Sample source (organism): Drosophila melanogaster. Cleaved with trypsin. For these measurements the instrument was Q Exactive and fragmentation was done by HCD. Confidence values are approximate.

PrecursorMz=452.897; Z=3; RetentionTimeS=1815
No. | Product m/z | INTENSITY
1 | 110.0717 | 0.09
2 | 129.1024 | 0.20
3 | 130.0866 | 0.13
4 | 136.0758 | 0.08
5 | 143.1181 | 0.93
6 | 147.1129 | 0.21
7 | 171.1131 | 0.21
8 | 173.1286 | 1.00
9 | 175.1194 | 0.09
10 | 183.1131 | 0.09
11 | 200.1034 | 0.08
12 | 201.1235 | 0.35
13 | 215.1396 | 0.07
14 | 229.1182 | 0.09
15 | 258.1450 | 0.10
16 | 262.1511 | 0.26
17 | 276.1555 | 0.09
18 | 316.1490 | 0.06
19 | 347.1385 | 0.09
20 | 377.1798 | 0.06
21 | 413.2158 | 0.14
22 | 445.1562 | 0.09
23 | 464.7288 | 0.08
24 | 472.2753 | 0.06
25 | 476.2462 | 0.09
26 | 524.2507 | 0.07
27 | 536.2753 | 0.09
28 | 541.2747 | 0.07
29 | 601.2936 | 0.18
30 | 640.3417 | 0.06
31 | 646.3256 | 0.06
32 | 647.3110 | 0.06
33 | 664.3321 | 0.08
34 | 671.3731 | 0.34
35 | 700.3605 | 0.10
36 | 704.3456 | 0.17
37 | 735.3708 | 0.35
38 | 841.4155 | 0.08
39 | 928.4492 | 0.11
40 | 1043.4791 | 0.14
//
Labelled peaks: imm(H) = 110.0717, y1-H2O = 129.1024, y1-NH3 = 130.0866, y1 = 147.1129, a2 = 173.1286, b2-H2O = 183.1131, b2 = 201.1235, internal LD = 229.1182, y2-H2O = 258.1450, y2 = 276.1555, internal SLD = 316.1490, y3 = 413.2158, y8^2 = 464.7288, y4-NH3 = 524.2507, y4 = 541.2747, y5 = 640.3417, y7 = 841.4155, y8 = 928.4492, y9 = 1043.4791
Proposed sequence: LSLDSSNVQHEK (99%)
PTMs: none
Formula: C56H93N17O22
Share of listed intensity explained: 47%
Neutral mass: 1355.669 Da
Residues whose order the peaks leave open: L1-S2, S6-N7